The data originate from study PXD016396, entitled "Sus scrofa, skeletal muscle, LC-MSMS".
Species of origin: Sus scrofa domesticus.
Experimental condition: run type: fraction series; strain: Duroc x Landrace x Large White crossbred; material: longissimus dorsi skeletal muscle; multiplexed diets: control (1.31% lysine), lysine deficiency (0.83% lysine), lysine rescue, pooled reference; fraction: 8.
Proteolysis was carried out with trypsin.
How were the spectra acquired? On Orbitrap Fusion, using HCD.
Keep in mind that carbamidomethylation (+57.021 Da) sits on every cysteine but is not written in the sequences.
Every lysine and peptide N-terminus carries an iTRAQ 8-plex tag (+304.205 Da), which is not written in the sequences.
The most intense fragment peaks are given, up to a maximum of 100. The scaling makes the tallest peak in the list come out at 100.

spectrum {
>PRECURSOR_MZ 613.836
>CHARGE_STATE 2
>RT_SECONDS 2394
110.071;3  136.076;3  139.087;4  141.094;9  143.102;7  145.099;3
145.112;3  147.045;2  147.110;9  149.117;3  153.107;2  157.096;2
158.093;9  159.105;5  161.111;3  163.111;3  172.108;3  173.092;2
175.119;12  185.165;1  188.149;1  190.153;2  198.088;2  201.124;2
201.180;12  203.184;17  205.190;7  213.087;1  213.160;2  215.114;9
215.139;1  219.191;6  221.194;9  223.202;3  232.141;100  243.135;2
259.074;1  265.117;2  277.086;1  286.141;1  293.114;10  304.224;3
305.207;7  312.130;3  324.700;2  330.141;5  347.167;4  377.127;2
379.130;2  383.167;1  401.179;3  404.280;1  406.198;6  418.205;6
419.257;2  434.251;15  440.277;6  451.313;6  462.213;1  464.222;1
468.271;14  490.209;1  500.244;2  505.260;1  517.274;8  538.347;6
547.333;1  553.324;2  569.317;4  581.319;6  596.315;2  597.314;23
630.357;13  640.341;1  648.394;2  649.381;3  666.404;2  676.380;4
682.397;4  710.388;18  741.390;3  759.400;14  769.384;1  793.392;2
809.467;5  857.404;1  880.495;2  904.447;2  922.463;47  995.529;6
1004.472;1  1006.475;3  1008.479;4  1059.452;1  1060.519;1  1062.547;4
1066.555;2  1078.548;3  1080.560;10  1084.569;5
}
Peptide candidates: {"YEIVADGR": "99%"}
Chemical formula: C47[13C]7H87N14[15N]O17 | Intensity explained: 45% | Backbone bonds with an ion: 7 of 7
Annotated peaks: 232.141 (y2) | 597.314 (b2) | 759.400 (y7) | 468.271 (b1) | 630.357 (y6) | 175.119 (y1) | 215.114 (y2-NH3) | 158.093 (y1-NH3) | 517.274 (y5) | 418.205 (y4) | 995.529 (b6) | 440.277 (a1) | 809.467 (b4) | 330.141 (y3-NH3) | 569.317 (a2) | 682.397 (a3) | 347.167 (y3) | 136.076 (Imm-Y) | 741.390 (y7-H2O) | 401.179 (y4-NH3) | 243.135 (internal EI) | 880.495 (b5) | 500.244 (y5-NH3) | 213.160 (internal IV) | 215.139 (internal EI-CO) | 286.141 (internal VAD) | 185.165 (internal IV-CO)